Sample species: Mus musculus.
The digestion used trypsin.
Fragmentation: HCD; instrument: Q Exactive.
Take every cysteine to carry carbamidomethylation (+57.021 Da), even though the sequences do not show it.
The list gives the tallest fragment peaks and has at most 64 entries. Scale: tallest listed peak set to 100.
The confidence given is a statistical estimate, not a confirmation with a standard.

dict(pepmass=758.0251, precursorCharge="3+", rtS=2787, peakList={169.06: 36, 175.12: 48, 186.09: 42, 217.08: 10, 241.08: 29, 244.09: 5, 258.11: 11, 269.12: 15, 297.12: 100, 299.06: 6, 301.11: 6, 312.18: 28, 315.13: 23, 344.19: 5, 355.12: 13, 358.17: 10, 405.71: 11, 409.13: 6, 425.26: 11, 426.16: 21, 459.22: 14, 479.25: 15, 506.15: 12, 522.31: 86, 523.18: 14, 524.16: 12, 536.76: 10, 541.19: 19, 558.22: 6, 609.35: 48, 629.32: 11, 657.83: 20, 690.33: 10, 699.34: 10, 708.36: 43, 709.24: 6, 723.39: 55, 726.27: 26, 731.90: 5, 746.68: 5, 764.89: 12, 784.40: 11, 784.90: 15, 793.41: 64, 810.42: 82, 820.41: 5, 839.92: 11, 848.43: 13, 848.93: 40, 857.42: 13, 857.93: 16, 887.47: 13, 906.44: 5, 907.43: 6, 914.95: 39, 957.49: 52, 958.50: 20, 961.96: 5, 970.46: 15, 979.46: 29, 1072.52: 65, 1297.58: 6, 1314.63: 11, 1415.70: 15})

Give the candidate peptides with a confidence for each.
EGQEDQGLTK[GG]DFSNSPLHR - 0.99

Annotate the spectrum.
b(2)-H2O (169.06), y(1) (175.12), internal GQ (186.09), internal DQ (244.09), internal QE (258.11), b(3)-H2O (297.12), internal DQG (301.11), y(2) (312.18), b(3) (315.13), internal TK[GG] (344.19), internal K[GG]D (358.17), y(7)^2 (405.71), y(3) (425.26), b(4)-H2O (426.16), internal TK[GG]D (459.22), y(8)^2 (479.25), y(4) (522.31), y(9)^2 (536.76), b(5)-H2O (541.19), y(5) (609.35), y(10)^2 (657.83), y(11)-H2O^2 (699.34), y(11)^2 (708.36), y(6) (723.39), b(7)-H2O (726.27), y(12)^2 (764.89), y(13)-H2O^2 (784.40), y(13)-NH3^2 (784.90), y(13)^2 (793.41), y(7) (810.42), y(14)-H2O^2 (848.43), y(14)-NH3^2 (848.93), y(15)-NH3^2 (906.44), y(15)^2 (914.95), y(8) (957.49), y(16)-H2O^2 (970.46), y(16)^2 (979.46), y(9) (1072.52), y(11) (1415.70)